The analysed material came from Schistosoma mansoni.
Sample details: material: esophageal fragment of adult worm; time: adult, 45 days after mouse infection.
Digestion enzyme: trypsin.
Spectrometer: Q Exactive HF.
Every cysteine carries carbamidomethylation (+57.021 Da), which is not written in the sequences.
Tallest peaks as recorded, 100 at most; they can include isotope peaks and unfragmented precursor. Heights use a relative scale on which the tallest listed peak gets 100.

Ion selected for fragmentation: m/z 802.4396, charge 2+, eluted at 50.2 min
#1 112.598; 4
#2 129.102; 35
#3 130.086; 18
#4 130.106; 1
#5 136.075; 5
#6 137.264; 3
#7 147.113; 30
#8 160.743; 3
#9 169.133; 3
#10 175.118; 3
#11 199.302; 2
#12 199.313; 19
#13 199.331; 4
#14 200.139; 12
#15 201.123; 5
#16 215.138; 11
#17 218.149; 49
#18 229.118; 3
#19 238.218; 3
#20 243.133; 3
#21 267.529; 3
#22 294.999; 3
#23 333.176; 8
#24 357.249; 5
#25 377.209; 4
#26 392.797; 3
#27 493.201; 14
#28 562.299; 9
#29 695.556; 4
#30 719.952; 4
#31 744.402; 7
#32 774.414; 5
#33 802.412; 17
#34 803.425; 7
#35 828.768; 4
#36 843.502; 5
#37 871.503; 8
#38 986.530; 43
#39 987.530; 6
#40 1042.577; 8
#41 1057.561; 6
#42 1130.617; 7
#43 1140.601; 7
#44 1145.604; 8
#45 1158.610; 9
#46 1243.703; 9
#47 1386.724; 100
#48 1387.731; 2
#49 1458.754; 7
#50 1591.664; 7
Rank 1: LEYRPVIDATLDAK
Probability: 0.99
Mods: none
Chemical formula: C72H118N18O23
Order not fixed by the main ion series: L1-E2, Y3-R4, P5-I7
Marked peaks:
147.113 → y1
218.149 → y2
333.176 → y3
1042.577 → y10
243.133 → b2
562.299 → b4
871.503 → b7
986.530 → b8
1057.561 → b9
1158.610 → b10
1386.724 → b12
129.102 → y1-H2O
130.086 → y1-NH3
200.139 → y2-H2O
201.123 → y2-NH3
1140.601 → b10-H2O
215.138 → a2
843.502 → a7
1130.617 → a10
229.118 → internal-ID
136.075 → imm(Y)
130.106 → y1-H2O isotope
987.530 → b8 isotope
1387.731 → b12 isotope